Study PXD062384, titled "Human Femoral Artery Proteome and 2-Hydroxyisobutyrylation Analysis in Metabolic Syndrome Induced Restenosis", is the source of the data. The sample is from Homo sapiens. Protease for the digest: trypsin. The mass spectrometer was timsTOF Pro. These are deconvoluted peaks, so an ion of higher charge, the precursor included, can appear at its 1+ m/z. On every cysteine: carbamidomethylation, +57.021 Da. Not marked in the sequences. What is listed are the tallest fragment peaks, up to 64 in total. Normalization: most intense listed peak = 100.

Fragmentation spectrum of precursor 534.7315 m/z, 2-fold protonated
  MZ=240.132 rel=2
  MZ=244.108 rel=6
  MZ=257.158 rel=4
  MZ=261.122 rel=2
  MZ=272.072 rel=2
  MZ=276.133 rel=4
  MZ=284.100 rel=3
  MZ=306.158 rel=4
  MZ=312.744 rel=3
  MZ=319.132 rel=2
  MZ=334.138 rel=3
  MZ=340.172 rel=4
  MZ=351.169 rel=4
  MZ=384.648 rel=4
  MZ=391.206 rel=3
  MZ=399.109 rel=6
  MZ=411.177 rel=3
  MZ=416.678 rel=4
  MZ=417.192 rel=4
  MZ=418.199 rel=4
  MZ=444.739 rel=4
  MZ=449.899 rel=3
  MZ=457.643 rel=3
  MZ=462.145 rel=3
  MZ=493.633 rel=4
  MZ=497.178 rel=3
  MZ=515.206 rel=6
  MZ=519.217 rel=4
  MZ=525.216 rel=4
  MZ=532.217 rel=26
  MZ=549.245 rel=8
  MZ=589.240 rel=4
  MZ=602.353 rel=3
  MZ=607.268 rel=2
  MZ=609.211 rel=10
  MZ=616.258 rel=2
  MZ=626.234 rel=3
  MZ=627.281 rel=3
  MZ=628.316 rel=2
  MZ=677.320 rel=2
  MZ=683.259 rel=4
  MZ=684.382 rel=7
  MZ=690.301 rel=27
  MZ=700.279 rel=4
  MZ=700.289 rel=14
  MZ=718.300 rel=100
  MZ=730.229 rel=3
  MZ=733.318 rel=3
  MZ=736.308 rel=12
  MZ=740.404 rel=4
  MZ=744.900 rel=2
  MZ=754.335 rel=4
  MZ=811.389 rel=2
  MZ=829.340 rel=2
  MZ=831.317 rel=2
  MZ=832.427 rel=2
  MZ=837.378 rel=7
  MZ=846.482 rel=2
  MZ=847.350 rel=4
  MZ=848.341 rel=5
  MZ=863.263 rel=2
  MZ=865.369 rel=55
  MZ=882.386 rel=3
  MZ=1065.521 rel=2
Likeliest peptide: KQCDWFQG
ID confidence: 95%
Alternatives: -
Elemental formula: C47H65N13O14S | Precursor mass error: -1.0 ppm | Protein match: Collagen alpha-3(VI) chain (COL6A3, P12111) | Protein positions: 2834-2841 | Protein's organism: Homo sapiens | Neutral mass: 1067.448 Da | Specificity: one end was not made by the enzyme
Identified fragments: 240.132 [b2-NH3], 257.158 [b2], 276.133 [int. FQ], 334.138 [y3-NH3], 351.169 [y3], 417.192 [b3], 462.145 [int. CDW], 532.217 [b4], 609.211 [int. CDWF], 690.301 [a5], 700.289 [b5-H2O], 718.300 [b5], 837.378 [a6], 847.350 [b6-H2O], 848.341 [b6-NH3], 865.369 [b6]